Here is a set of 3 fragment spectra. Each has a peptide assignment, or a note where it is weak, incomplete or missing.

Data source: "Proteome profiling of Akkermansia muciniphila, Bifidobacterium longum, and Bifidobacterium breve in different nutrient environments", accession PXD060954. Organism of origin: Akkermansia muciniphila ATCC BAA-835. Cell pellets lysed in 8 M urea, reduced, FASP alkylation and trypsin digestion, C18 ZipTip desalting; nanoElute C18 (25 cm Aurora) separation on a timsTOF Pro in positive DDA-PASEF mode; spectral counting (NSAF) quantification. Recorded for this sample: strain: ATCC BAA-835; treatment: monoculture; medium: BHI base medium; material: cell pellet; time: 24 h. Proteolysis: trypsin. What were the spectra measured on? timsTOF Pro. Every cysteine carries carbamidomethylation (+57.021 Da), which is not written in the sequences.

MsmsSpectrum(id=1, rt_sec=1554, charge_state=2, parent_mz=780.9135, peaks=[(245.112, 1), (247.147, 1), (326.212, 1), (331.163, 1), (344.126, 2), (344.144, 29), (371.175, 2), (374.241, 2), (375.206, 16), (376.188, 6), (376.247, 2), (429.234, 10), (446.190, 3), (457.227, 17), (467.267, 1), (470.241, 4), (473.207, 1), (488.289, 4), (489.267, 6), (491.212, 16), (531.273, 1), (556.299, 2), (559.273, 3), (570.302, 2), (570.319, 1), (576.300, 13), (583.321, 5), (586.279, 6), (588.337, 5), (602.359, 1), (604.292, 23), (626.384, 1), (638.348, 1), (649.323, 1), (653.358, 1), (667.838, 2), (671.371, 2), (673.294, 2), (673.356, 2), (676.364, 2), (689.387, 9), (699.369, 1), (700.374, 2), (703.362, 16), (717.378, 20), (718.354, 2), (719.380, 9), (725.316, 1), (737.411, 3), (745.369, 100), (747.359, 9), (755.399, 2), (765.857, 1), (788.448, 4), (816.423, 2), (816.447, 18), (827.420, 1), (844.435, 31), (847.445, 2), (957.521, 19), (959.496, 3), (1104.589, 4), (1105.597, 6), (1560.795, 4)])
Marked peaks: 375.206 -> y3 | 488.289 -> y4 | 745.369 -> y6 | 844.435 -> y7 | 957.521 -> y8 | 1104.589 -> y9 | 344.144 -> b3 | 457.227 -> b4 | 604.292 -> b5 | 717.378 -> b6 | 816.447 -> b7 | 586.279 -> b5-H2O | 699.369 -> b6-H2O | 429.234 -> a4 | 576.300 -> a5 | 689.387 -> a6 | 788.448 -> a7 | 371.175 -> PCI internal | 374.241 -> LFL internal | 376.188 -> DLF internal | 470.241 -> LVPC internal | 489.267 -> DLFL internal | 491.212 -> DDLF internal | 1105.597 -> y9+i
Proposed peptide: LDDLFLVPCIPMK - low; else LDDLFIVPCIPMK - very low

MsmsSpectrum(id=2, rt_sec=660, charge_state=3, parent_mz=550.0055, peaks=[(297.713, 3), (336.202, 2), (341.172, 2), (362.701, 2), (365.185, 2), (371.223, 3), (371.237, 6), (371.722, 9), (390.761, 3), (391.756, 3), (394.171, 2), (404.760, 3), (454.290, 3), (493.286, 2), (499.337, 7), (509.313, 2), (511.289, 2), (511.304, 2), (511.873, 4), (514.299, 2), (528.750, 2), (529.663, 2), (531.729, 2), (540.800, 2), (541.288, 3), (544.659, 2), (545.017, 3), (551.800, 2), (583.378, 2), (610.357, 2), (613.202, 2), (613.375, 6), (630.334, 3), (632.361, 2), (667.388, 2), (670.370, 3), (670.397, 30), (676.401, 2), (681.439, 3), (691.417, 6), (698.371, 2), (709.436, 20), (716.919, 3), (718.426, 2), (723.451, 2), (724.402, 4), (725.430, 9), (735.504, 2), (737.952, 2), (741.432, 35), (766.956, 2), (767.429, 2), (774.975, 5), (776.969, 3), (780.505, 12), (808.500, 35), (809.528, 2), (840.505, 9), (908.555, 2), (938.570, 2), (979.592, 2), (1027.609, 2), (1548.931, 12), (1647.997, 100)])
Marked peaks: 371.237 -> y3 | 499.337 -> y4 | 613.375 -> y5 | 670.397 -> y6 | 741.432 -> y7 | 371.223 -> y7^2 | 840.505 -> y8 | 725.430 -> y14^2 | 1548.931 -> y15 | 774.975 -> y15^2 | 709.436 -> b7 | 808.500 -> b8 | 404.760 -> b8^2 | 454.290 -> b9^2 | 724.402 -> y7-NH3 | 667.388 -> y13-NH3^2 | 716.919 -> y14-NH3^2 | 691.417 -> b7-H2O | 509.313 -> b11-H2O^2 | 681.439 -> a7 | 780.505 -> a8 | 1647.997 -> prec
Proposed peptide: VVVRPASVVAGNKPVR - very high
Calculated mass: 1646.9944 Da; Protein match: exo-alpha-sialidase (Amuc_1835, B2UN42); Taxon: Akkermansia muciniphila

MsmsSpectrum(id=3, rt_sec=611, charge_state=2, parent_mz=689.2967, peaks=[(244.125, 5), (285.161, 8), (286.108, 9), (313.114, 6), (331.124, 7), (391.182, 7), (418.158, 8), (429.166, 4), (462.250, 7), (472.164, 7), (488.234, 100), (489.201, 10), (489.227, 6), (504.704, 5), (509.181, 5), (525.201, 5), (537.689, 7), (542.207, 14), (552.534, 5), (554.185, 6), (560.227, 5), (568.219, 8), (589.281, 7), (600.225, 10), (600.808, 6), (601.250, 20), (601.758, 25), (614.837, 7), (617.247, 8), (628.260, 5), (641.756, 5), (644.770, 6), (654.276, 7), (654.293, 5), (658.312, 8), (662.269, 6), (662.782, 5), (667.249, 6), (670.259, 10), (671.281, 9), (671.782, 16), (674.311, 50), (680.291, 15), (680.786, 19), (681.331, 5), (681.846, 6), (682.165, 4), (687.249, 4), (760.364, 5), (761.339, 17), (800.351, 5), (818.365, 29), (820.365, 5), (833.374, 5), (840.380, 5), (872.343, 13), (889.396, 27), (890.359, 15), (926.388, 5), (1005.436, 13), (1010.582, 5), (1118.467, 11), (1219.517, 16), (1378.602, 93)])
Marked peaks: 391.182 -> y3 | 488.234 -> y4 | 674.311 -> y5 | 761.339 -> y6 | 818.365 -> y7 | 889.396 -> y8 | 1118.467 -> y10 | 1219.517 -> y11 | 560.227 -> b6 | 617.247 -> b7 | 890.359 -> b9 | 244.125 -> y2-H2O | 800.351 -> y7-H2O | 601.250 -> y11-H2O^2 | 601.758 -> y11-NH3^2 | 644.770 -> y12-H2O^2 | 472.164 -> b5-NH3 | 600.225 -> b7-NH3 | 687.249 -> b8-NH3 | 872.343 -> b9-H2O | 680.291 -> prec-H2O^2 | 680.786 -> prec-NH3^2 | 313.114 -> TND-H2O internal | 331.124 -> TND internal | 418.158 -> STND internal
Proposed peptide: ASTNDAGSWPEDK - very high
Calculated mass: 1376.5844 Da; Protein match: exo-alpha-sialidase (Amuc_1835, B2UN42); Taxon: Akkermansia muciniphila